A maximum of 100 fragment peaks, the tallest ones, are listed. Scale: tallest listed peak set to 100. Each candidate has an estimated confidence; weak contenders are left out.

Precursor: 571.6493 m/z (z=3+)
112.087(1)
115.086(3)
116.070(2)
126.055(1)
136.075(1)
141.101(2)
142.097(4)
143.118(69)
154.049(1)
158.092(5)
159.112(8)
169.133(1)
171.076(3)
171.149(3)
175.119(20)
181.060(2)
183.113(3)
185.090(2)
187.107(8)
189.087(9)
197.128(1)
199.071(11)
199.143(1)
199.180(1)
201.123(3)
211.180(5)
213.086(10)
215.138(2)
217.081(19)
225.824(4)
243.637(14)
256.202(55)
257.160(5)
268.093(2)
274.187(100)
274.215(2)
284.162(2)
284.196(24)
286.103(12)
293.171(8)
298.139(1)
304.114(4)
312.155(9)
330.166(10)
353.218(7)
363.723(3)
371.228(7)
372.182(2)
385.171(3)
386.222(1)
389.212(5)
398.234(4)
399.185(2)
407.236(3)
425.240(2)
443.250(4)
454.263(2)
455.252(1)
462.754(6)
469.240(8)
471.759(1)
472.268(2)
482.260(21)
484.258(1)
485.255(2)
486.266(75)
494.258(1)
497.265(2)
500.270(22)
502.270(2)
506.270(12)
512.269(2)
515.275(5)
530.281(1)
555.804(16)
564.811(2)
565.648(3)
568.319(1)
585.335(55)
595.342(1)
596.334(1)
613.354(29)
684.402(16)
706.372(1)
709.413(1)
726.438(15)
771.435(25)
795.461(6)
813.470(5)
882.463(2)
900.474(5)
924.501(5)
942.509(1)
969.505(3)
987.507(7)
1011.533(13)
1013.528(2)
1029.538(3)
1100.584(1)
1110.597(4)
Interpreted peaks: 274.187 (y2); 486.266 (y4); 143.118 (a1); 256.202 (a2); 585.335 (y5); 613.354 (b5); 771.435 (y7); 284.196 (b2); 500.270 (b4); 482.260 (b4-H2O); 175.119 (y1); 217.081 (internal-SE); 684.402 (y6); 726.438 (b6); 243.637 (y4(2+)); 1011.533 (b9-H2O); 286.103 (internal-SES-H2O); 199.071 (internal-SE-H2O); 330.166 (internal-ISE); 213.086 (internal-PD); 189.087 (internal-SE-CO); 312.155 (internal-VPD); 187.107 (internal-SV); 293.171 (y5(2+)); 159.112 (internal-SV-CO); 469.240 (y4-NH3); 987.507 (y9); 353.218 (b3-H2O); 371.228 (b3); 795.461 (b7-H2O); 257.160 (y2-NH3); 158.092 (y1-NH3); 900.474 (y8); 924.501 (b8-H2O); 389.212 (y3); 813.470 (b7); 1110.597 (b10-H2O); 443.250 (internal-ISEI); 304.114 (internal-SES); 565.648 (precursor-H2O(3+)); 1029.538 (b9); 183.113 (internal-IS-H2O); 201.123 (internal-IS); 171.149 (internal-VV-CO); 969.505 (y9-H2O); 185.090 (internal-PD-CO); 485.255 (y9-H2O(2+)); 882.463 (y8-H2O); 942.509 (b8); 199.143 (internal-VV); 706.372 (y13-H2O(2+)); 197.128 (internal-VP); 595.342 (b5-H2O); 494.258 (y9(2+)); 386.222 (y7(2+)); 1100.584 (y10); 169.133 (internal-VP-CO); 112.087 (Imm-R-NH3)
Assignment: [Carbamidomethyl]-LISEILSESVVPDVR
Estimated probability: 35%
Other candidates: none close
Neutral mass: 1711.926 Da

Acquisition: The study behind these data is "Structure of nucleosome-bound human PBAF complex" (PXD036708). The biological material was derived from Homo sapiens. For digestion, trypsin was used. Spectra were acquired by HCD fragmentation; the instrument was Q Exactive.